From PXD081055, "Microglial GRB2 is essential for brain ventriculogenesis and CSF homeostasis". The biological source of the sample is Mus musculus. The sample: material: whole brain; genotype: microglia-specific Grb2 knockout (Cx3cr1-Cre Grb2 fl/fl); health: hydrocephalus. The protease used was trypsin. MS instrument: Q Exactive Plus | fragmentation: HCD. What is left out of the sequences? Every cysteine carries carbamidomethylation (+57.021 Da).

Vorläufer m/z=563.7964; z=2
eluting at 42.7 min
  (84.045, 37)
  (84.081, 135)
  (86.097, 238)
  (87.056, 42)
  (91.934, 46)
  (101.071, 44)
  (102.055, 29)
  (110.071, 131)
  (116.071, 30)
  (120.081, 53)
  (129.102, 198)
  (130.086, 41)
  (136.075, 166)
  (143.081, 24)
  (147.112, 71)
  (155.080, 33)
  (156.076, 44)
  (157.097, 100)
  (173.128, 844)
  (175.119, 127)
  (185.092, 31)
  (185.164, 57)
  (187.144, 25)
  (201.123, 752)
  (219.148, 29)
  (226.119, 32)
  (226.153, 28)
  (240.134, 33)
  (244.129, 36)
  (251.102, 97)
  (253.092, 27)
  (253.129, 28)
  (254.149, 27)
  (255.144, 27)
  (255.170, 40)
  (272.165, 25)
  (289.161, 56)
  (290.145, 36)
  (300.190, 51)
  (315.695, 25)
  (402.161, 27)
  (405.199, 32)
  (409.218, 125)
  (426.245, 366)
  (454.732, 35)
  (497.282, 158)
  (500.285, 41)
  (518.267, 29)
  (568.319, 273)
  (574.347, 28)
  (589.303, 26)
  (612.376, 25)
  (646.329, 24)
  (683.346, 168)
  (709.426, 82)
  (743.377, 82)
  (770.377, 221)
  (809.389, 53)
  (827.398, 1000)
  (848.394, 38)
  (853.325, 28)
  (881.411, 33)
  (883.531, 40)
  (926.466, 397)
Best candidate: SLVGSDAAPGPR [very high, 99%]
Error: +0.4 ppm
Bond coverage: 8 of 11
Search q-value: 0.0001
From protein: Complement C1q tumor necrosis factor-related protein 4 (C1qtnf4, Q8R066)
Taxon: Mus musculus
Measured neutral mass: 1125.578 Da
Annotated peaks:
  (84.045, 37) n/a
  (84.081, 135) n/a
  (86.097, 238) imm(L/I)
  (87.056, 42) n/a
  (91.934, 46) n/a
  (101.071, 44) n/a
  (102.055, 29) n/a
  (110.071, 131) n/a
  (116.071, 30) n/a
  (120.081, 53) n/a
  (129.102, 198) int. VG-28
  (130.086, 41) n/a
  (136.075, 166) n/a
  (143.081, 24) int. AA
  (147.112, 71) n/a
  (155.080, 33) int. PG
  (156.076, 44) n/a
  (157.097, 100) int. VG
  (173.128, 844) a2
  (175.119, 127) y1
  (185.092, 31) n/a
  (185.164, 57) n/a
  (187.144, 25) n/a
  (201.123, 752) b2
  (219.148, 29) n/a
  (226.119, 32) int. APG
  (226.153, 28) n/a
  (240.134, 33) int. AAP
  (244.129, 36) int. VGS
  (251.102, 97) n/a
  (253.092, 27) n/a
  (253.129, 28) n/a
  (254.149, 27) n/a
  (255.144, 27) y2-17
  (255.170, 40) n/a
  (272.165, 25) n/a
  (289.161, 56) n/a
  (290.145, 36) n/a
  (300.190, 51) b3
  (315.695, 25) n/a
  (402.161, 27) n/a
  (405.199, 32) y9-18^2
  (409.218, 125) y4-17
  (426.245, 366) y4
  (454.732, 35) y10-18^2
  (497.282, 158) y5
  (500.285, 41) n/a
  (518.267, 29) n/a
  (568.319, 273) y6
  (574.347, 28) n/a
  (589.303, 26) n/a
  (612.376, 25) n/a
  (646.329, 24) n/a
  (683.346, 168) y7
  (709.426, 82) n/a
  (743.377, 82) n/a
  (770.377, 221) y8
  (809.389, 53) y9-18
  (827.398, 1000) y9
  (848.394, 38) n/a
  (853.325, 28) n/a
  (881.411, 33) n/a
  (883.531, 40) n/a
  (926.466, 397) y10